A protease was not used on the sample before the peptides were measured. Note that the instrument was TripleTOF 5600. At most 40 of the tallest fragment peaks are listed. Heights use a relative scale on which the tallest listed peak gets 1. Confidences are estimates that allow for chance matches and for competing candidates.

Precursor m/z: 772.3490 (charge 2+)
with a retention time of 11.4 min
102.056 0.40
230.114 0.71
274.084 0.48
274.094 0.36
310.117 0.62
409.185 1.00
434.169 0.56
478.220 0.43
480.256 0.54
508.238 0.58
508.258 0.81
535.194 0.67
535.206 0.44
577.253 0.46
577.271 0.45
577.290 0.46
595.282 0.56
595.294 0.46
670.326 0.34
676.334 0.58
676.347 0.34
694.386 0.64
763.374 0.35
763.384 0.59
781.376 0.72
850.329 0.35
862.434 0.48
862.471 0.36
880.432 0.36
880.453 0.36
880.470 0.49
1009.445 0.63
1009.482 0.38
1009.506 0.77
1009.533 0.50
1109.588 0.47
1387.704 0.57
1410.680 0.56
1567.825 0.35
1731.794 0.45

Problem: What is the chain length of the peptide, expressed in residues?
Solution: It has 15 residues.

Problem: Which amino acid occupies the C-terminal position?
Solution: That is aspartate (D).

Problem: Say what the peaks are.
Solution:
ion	m/z
y4	434.169
y5	535.194
y8	850.329
b4	409.185
b5	508.258
b6	595.282
b8	781.376
b9	880.453
b10	1009.506
b14	1410.680
b6-H2O	577.271
b7-H2O	676.347
b8-H2O	763.374
b9-H2O	862.434
a5	480.256
internal-GHD	310.117
Imm-E	102.056

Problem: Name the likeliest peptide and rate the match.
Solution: VGHDVSVSVETQGDD
Posterior probability: 0.99

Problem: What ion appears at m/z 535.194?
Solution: Ion: y5. m/z: 535.194. Corresponds to the last 5 residues (TQGDD), charge 1+.

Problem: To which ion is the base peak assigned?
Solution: The ion b4 gives the peak at m/z 409.185; it corresponds to the first 4 residues (VGHD), charge 1+.